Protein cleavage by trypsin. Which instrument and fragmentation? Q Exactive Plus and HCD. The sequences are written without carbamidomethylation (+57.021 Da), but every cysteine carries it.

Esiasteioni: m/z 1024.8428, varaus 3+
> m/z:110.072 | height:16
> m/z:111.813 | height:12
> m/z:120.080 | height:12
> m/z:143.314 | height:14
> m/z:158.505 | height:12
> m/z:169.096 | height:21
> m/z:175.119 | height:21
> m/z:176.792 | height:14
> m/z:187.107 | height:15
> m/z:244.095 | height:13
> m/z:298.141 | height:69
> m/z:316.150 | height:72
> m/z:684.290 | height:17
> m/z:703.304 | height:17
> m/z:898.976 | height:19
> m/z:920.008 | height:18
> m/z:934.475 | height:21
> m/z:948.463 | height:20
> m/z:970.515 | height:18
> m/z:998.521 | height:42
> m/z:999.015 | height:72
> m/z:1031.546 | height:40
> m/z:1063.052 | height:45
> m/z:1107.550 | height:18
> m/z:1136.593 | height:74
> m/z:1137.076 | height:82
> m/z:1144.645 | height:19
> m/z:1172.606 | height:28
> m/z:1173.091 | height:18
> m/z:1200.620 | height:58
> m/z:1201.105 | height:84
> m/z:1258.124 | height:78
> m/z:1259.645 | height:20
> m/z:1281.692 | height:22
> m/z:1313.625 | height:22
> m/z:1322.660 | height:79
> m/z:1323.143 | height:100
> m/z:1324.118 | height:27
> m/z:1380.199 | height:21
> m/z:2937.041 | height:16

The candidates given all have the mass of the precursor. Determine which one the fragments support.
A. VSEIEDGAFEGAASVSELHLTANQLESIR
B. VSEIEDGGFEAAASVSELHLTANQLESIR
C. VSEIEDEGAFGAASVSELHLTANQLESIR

A fits best.

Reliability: 0.99
Fragment matches:
110.072	immonium H
120.080	immonium F
169.096	b2-H2O
175.119	y1
187.107	b2
244.095	internal DGA
298.141	b3-H2O
316.150	b3
898.976	y16^2
998.521	y19^2
999.015	y19^2+i
1031.546	y9
1063.052	y20^2
1107.550	b22^2
1136.593	y21^2
1144.645	y10
1200.620	y23^2
1258.124	y24^2
1281.692	y11
1313.625	y25-H2O^2
1322.660	y25^2